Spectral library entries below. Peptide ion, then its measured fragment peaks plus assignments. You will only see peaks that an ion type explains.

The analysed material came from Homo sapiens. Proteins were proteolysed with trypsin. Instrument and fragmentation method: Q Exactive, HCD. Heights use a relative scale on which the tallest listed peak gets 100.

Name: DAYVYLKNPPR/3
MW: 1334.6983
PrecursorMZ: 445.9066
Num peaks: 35
112.087 2 Imm-R-NH3
136.075 100 Imm-Y
159.076 64 a2
175.119 13 y1
185.116 3 y3 2+
187.071 13 b2
207.113 6 internal AY-CO
235.108 4 internal AY
235.144 42 internal YV-CO
242.186 5 internal LK
249.160 11 internal YL-CO
263.139 27 internal YV
272.172 6 y2
277.154 3 internal YL
306.184 10 y5 2+
350.134 5 b3
351.213 3 y3-H2O
352.197 7 y3-NH3
362.726 7 y6 2+
369.224 40 y3
426.201 8 internal YVY
435.745 2 y7-NH3 2+
444.258 21 y7 2+
466.240 6 y4-NH3
483.266 43 y4
493.792 13 y8 2+
519.291 5 internal YLKN
575.323 8 y9 2+
594.335 3 y5-NH3
611.361 43 y5
707.417 2 y6-NH3
724.444 33 y6
870.483 2 y7-NH3
887.507 44 y7
986.576 4 y8
Confidence: confident, 99%